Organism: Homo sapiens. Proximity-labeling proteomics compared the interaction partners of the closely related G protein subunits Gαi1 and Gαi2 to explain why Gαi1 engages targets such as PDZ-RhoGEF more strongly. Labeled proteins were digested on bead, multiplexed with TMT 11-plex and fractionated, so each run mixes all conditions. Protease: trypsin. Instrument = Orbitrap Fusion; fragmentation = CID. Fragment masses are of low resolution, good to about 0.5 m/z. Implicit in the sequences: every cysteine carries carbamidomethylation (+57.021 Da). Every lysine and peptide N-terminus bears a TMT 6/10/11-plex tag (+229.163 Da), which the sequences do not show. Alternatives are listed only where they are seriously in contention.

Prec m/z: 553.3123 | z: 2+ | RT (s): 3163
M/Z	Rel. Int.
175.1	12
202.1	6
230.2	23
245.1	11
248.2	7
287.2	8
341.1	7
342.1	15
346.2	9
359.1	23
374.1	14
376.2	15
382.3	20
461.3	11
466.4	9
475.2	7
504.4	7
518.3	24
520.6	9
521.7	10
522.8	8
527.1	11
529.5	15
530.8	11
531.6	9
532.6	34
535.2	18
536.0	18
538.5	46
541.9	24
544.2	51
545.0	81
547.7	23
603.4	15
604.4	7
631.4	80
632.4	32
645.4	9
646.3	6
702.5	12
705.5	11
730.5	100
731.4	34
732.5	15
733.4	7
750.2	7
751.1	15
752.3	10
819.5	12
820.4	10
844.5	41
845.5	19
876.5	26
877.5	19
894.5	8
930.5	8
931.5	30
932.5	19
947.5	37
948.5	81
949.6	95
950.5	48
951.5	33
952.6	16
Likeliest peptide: GSSGLVNSR
ID confidence: near certain
Modifications: only the fixed ones
Calculated monoisotopic mass: 1104.6090 Da
Share of listed intensity explained: 40%
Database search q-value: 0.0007
From protein: Next to BRCA1 gene 1 protein (NBR1, Q14596)
Position in protein: 858-866
Neutral mass: 1104.610 Da
Order not fixed by the main ion series: none
Labelled peaks:
y1	175.1
y3	376.2
y4	475.2
y6	645.4
y7	732.5
y8	819.5
b1	287.2
b2	374.1
b3	461.3
b4	518.3
b5	631.4
b6	730.5
b7	844.5
b8	931.5
y2-NH3	245.1
a2	346.2
a5	603.4
a6	702.5
p-H2O++	544.2
b5 iso1	632.4
b6 iso1	731.4
y7 iso1	733.4
b7 iso1	845.5
b8 iso1	932.5